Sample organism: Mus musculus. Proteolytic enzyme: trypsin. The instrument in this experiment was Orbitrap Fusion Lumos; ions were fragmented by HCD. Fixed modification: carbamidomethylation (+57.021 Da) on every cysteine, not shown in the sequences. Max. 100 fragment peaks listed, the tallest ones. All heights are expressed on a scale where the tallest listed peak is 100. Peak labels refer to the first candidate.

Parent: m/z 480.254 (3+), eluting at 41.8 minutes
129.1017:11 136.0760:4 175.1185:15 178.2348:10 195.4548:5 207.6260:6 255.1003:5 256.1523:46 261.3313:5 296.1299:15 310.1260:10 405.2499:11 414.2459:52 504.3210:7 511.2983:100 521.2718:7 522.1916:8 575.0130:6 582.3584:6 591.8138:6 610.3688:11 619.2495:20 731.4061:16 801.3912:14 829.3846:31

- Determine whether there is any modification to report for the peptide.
  Yes, it is modified: phosphorylation on T3.

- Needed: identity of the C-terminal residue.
  R = arginine.

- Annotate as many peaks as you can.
  175.12 [y1] | 414.25 [y4] | 207.63 [y4 2+] | 511.30 [y5] | 256.15 [y5 2+] | 610.37 [y6] | 522.19 [b4] | 619.25 [b5] | 310.13 [b5 2+] | 829.38 [b7] | 521.27 [b5-H3PO4] | 731.41 [b7-H3PO4] | 801.39 [a7] | 405.25 [internal-PPPL] | 504.32 [internal-PPPLV]

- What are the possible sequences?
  {"KDT(+79.97)PPPLVPPAAR": 0.99}